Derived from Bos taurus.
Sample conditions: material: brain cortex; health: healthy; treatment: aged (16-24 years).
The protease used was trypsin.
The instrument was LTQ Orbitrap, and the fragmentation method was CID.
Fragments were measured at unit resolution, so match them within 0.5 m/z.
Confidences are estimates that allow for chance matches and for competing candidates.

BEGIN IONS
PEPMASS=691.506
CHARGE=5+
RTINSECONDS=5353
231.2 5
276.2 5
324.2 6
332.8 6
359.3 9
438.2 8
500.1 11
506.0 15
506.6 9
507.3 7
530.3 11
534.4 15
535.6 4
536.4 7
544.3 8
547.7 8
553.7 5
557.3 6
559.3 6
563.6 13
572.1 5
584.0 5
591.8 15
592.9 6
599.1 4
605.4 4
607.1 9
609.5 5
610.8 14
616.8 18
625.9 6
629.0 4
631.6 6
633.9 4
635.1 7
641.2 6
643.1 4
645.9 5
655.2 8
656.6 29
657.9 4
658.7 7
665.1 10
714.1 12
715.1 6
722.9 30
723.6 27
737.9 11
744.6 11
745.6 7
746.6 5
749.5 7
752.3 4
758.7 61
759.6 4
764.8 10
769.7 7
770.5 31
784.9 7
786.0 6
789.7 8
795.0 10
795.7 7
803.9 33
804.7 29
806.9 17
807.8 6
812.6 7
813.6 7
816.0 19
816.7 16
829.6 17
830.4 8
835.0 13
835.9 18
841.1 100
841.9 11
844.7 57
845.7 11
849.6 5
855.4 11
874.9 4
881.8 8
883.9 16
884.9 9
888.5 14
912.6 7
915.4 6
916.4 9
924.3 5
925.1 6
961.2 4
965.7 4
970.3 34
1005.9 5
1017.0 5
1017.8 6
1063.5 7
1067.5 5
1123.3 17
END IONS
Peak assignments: 359.3 is y3 | 744.6 is y6 | 1067.5 is y8 | 534.4 is y8^2 | 591.8 is y9^2 | 722.9 is y11^2 | 816.0 is y13^2 | 844.7 is y14^2 | 924.3 is y15^2 | 655.2 is y16^3 | 231.2 is b2 | 888.5 is b8 | 803.9 is b15^2 | 883.9 is b16^2 | 970.3 is b18^2 | 544.3 is b5-NH3 | 795.0 is b15-H2O^2 | 616.8 is b11^2 or y15^3
Peptide: TETTKEVVKSEDGSDC(+57.02)GDADFDWHHTFPSR (prob. 99%)
Modifications: carbamidomethylation on C16
Elemental formula: C146H213N41O55S
Source protein: Fibrinogen alpha chain (FGA, P02672)
Location: 470-499
Observed mass: 3452.494 Da